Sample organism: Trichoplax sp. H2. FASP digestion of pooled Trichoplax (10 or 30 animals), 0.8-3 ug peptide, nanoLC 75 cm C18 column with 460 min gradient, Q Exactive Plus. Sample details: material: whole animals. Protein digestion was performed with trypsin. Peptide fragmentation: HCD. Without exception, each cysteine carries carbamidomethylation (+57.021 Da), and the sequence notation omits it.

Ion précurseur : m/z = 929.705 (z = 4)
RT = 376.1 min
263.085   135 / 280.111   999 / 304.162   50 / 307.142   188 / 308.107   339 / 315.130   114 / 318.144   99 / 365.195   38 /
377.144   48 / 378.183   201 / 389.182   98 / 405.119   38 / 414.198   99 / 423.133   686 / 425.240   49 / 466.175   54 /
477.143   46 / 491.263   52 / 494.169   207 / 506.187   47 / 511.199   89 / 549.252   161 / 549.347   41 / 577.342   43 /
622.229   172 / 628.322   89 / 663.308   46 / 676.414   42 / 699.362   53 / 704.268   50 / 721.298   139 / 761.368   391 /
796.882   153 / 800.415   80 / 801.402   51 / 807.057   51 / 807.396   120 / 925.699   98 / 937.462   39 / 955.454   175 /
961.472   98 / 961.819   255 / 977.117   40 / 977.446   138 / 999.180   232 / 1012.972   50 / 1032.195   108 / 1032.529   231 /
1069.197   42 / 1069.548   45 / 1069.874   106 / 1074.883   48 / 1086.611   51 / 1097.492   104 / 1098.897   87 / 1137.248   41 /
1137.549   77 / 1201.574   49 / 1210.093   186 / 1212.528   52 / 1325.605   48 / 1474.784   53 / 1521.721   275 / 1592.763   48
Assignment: CFDAQVIVLNHPGQINPGYAPVLDCHTAHIACK - high
Chemical formula: C163H251N47O47S3
Monoisotopic mass: 3714.7858 Da
Matched intensity: 80%
Backbone bonds with an ion: 20 of 32
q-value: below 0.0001
Observed mass: 3714.791 Da
Order not shown by the fragments: C1-F2, V8-H11, P12-N16, P17-Y19, P21-V22, C32-K33
Labelled peaks: 280.111 -> a2, 307.142 -> y2, 308.107 -> b2, 315.130 -> internal-DAQ, 318.144 -> internal-PGY, 365.195 -> internal-LNH, 378.183 -> y3, 389.182 -> internal-PGYA, 405.119 -> b3-H2O, 414.198 -> internal-DAQV, 423.133 -> b3, 425.240 -> internal-PVLD, 466.175 -> a4, 491.263 -> y4, 494.169 -> b4, 549.252 -> y9^2+, 622.229 -> b5, 628.322 -> y5, 663.308 -> y11^2+, 699.362 -> y6, 704.268 -> b6-NH3, 721.298 -> b6, 761.368 -> y13^2+, 796.882 -> y14^2+, 800.415 -> y7, 807.057 -> y22^3+, 807.396 -> y22^3+ isotope, 937.462 -> y8, 955.454 -> y17^2+, 961.472 -> y26^3+, 999.180 -> y27^3+, 1032.195 -> y28^3+, 1032.529 -> y28^3+ isotope, 1074.883 -> y29^3+, 1097.492 -> y9, 1137.549 -> b21-H2O^2+, 1201.574 -> y22-NH3^2+, 1210.093 -> y22^2+, 1212.528 -> y10, 1325.605 -> y11, 1521.721 -> y13, 1592.763 -> y14